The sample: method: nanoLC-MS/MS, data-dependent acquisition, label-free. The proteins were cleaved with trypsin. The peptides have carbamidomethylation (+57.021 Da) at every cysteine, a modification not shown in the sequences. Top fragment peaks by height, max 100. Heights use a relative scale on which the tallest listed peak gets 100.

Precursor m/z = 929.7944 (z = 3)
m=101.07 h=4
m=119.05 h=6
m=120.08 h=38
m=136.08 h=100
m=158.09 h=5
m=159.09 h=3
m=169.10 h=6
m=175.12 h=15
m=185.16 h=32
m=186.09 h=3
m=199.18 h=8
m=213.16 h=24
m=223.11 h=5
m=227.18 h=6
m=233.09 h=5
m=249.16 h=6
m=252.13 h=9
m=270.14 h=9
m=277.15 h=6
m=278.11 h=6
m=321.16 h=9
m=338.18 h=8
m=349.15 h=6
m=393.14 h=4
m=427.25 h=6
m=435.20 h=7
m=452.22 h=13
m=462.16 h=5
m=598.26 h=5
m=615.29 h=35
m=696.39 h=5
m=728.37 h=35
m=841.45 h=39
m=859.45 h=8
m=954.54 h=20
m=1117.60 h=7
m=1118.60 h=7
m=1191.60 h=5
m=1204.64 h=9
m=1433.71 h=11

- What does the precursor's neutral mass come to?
  The expression (m/z − 1.00728) × 3 evaluates to 2786.361 Da.

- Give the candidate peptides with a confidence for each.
  VLVDPATYGQFYGGDSYIILYNYR (confident, 99%)

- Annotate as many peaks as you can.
  y1 175.12
y2 338.18
y3 452.22
y4 615.29
y5 728.37
y6 841.45
y7 954.54
y8 1117.60
y9 1204.64
y12 1433.71
b2 213.16
b4 427.25
b7 696.39
b8 859.45
b11 1191.60
y1-NH3 158.09
y2-NH3 321.16
y3-NH3 435.20
y4-NH3 598.26
a2 185.16
internal PA 169.10
internal GQ 186.09
internal II-CO 199.18
internal II 227.18
internal YI-CO 249.16
internal PAT-H2O 252.13
internal PAT 270.14
internal YI 277.15
internal YN 278.11
internal YGQ 349.15
internal YGGD 393.14
Q immonium 101.07
F immonium 120.08
Y immonium 136.08
y8 iso1 1118.60

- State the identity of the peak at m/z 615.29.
  m/z 615.29 is identified as y4, representing the last 4 residues (YNYR), charge 1+.

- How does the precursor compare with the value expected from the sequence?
  The expected m/z is 929.7937, making the error +0.8 ppm.

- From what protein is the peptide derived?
  Gelsolin (Gsn, Q68FP1), residues 456 to 479.